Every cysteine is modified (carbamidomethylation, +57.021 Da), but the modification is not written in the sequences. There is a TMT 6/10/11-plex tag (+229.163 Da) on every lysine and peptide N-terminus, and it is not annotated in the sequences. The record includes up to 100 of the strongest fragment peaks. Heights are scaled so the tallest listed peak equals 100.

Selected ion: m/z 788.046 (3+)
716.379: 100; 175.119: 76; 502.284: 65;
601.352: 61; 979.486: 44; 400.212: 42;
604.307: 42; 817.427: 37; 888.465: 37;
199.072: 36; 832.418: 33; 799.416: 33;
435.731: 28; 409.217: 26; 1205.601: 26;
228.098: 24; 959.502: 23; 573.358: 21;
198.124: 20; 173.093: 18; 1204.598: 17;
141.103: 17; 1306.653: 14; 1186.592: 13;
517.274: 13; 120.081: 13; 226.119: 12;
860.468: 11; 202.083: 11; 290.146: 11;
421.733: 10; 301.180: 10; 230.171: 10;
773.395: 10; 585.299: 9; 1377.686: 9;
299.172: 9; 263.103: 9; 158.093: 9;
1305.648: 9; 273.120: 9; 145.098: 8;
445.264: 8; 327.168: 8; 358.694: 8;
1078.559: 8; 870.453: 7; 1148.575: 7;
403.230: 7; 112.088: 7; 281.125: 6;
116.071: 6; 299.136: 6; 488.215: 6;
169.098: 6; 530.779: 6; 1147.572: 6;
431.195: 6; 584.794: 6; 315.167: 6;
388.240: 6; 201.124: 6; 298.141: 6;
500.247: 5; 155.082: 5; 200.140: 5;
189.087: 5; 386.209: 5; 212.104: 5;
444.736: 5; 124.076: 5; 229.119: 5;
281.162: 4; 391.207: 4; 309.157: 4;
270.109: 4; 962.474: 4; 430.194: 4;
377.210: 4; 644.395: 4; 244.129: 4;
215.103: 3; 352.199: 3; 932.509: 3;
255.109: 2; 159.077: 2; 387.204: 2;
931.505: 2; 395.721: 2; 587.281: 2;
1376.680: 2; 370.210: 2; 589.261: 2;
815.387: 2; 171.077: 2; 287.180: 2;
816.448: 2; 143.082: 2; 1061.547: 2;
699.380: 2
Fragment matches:
175.119 y1
290.146 y2
403.230 y3
517.274 y4
604.307 y5
832.418 y7
979.486 y8
1078.559 y9
388.240 b2
445.264 b3
502.284 b4
601.352 b5
716.379 b6
817.427 b7
888.465 b8
959.502 b9
158.093 y1-17
273.120 y2-17
386.209 y3-17
500.247 y4-17
587.281 y5-17
699.380 y6-18
815.387 y7-17
530.779 y9-18^2
1147.572 y10-98
1204.598 y11-98
1305.648 y12-98
1376.680 y13-98
799.416 b7-18
870.453 b8-18
1186.592 b12-98
573.358 a5
860.468 a8
931.505 a9
143.082 int AA
145.098 int TA-28
155.082 int TA-18
159.077 int TG
173.093 int TA
201.124 int IS
202.083 int SN
215.103 int VD
226.119 int TAA-18
229.119 int DI
244.129 int TAA
263.103 int FD
315.167 int ISN
430.194 int DISN
112.088 imm(R-17)
120.081 imm(F)
230.171 whole tag
932.509 a9 iso1
1148.575 y10-98 iso1
First choice: GTGGVDTAATGS(ph)VFDISNLDR
Conf.: very high, 99%
Runners-up: -
Share of listed intensity explained: 67%
Backbone bonds with an ion: 16 of 20
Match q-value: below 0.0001
Precursor neutral mass: 2361.116 Da

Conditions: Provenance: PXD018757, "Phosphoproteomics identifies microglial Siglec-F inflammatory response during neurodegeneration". This one is from Mus musculus. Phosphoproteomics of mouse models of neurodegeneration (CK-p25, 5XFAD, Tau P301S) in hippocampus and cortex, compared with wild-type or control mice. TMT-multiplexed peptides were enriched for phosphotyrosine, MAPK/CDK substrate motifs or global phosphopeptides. Experimental condition: method: TMT labelled, phosphopeptide enrichment, LC-MS/MS. Proteins were cut into peptides with trypsin. For these spectra the fragmentation method was HCD.